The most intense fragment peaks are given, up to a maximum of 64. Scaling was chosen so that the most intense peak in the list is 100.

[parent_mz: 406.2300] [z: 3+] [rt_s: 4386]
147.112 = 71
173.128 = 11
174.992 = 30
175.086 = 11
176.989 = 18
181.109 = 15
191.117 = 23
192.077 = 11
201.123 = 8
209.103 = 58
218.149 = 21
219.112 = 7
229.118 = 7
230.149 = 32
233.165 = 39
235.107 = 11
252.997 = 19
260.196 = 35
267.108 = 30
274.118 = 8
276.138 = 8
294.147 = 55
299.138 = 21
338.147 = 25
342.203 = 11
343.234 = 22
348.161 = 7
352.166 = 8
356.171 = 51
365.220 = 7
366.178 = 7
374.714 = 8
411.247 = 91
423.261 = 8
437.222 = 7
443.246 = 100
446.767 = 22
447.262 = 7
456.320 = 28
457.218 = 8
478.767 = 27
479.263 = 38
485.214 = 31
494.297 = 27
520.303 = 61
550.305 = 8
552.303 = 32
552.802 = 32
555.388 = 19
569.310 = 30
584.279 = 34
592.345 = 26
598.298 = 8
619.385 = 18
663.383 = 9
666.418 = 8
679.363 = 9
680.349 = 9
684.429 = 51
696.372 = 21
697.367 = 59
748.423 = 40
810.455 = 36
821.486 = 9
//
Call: IFAHEVLLM[Oxidation]K
Estimated probability: 99%
Alternative assignments: none close
PTMs: oxidation on M9 | Calculated mass: 1215.6686 Da | Precursor mass error: -0.3 ppm | Matched intensity: 65% | Bond coverage: 9 of 9 | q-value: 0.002 | Organism: Bdellovibrio bacteriovorus | Stretches of unproven order: none
Labelled peaks: 147.112: y1; 294.147: y2; 619.385: y5; 748.423: y6; 374.714: y6^2+; 443.246: y7^2+; 478.767: y8^2+; 552.303: y9^2+; 598.298: b5; 697.367: b6; 810.455: b7; 230.149: y2-CH4SO; 276.138: y2-H2O; 343.234: y3-CH4SO; 456.320: y4-CH4SO; 555.388: y5-CH4SO; 684.429: y6-CH4SO; 821.486: y7-CH4SO; 411.247: y7-CH4SO^2+; 446.767: y8-CH4SO^2+; 520.303: y9-CH4SO^2+; 679.363: b6-H2O; 233.165: a2; 338.147: int. AHE; 342.203: int. EVL; 356.171: int. FAH; 366.178: int. HEV; 479.263: int. HEVL; 485.214: int. FAHE; 552.802: y9^2+ isotope

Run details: Sample details: organism: Bdellovibrio bacteriovorus; material: cells; extract: whole cell extract; method: Q Exactive, HCD, 120 min gradient. Proteolysis was carried out with trypsin. Ion dissociation was performed by HCD.